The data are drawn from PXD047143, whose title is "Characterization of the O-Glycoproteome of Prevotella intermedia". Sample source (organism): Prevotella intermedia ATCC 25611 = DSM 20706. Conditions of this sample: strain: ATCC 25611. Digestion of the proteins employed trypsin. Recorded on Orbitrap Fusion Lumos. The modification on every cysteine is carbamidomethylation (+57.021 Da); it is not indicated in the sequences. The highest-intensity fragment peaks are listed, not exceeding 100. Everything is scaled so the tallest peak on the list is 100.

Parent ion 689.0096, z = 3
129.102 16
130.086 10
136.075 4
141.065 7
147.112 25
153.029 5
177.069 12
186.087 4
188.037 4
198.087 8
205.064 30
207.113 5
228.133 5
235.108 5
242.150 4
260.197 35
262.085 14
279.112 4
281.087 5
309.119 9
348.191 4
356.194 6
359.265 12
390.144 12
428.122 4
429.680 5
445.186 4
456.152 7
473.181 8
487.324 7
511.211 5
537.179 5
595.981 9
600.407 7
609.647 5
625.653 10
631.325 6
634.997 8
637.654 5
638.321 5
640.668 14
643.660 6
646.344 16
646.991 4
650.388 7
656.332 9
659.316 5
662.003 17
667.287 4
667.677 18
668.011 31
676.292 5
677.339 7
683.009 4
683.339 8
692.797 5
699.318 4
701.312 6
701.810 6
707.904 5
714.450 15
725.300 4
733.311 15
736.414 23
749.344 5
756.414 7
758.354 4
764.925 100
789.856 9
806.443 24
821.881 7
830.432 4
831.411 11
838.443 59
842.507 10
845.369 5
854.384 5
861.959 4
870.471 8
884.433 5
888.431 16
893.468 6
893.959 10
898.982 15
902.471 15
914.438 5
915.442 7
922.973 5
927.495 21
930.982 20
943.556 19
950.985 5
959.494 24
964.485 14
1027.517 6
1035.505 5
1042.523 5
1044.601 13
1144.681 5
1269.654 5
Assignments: y1 +K at 147.112, y2 +L at 260.197, y3 +V at 359.265, y4 +Q at 487.324, y5 +L at 600.407, y6 +N at 714.450, y7 +Q at 842.507, y8 +T at 943.556, y9 +T at 1044.601, y11(2+) +RV at 650.388, y12(2+) +D at 707.904, y13(2+) +G at 736.414, y14(2+) +G at 764.925, y15(2+) +M[Oxidation] at 838.443, y16(2+) +Q at 902.471, y17(2+) +G at 930.982, y18(2+) +G at 959.494, b2 +M[Oxidation]G at 205.064, b3 +G at 262.085, b4 +Q at 390.144, b5 +M[Oxidation] at 537.179, b10(2+) at 511.211, b13(2+) +TTQ at 676.292, b14(2+) +N at 733.311, b15(2+) +L at 789.856, y1-H2O at 129.102, y1-NH3 at 130.086, y14-NH3(2+) at 756.414, y15-CH4SO(2+) at 806.443, y16-CH4SO(2+) at 870.471, y16-H2O(2+) at 893.468, y16-NH3(2+) at 893.959, y17-CH4SO(2+) at 898.982, y18-CH4SO(2+) at 927.495, y18-NH3(2+) at 950.985, b2-CH4SO at 141.065, b3-CH4SO at 198.087, b5-CH4SO at 473.181, b13-H2O(2+) at 667.287, b16-NH3(2+) at 845.369, a2 at 177.069, prec-CH4SO(3+) at 667.677, prec-H2O(3+) at 683.009, prec-NH3(3+) at 683.339, int GQ at 186.087, int NL at 228.133, int LQ at 242.150, int QNL at 356.194, prec-CH4SO(3+) isotope at 668.011
Hits:
1. M[Oxidation]GGQM[Oxidation]GGDRVTTQNLQVLK (0.99)
Mods: oxidation on M1 and oxidation on M5 | Theoretical neutral mass: 2064.0092 Da | Mass error: -1.1 ppm | Matched intensity: 69% | Cleavages seen: 17 of 18 | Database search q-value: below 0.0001 | Protein: Large ribosomal subunit protein uL3 (rplC, A0A0S3UJT6) | Species: Prevotella intermedia | Measured neutral mass: 2064.007 Da | Order not fixed by the main ion series: R9-V10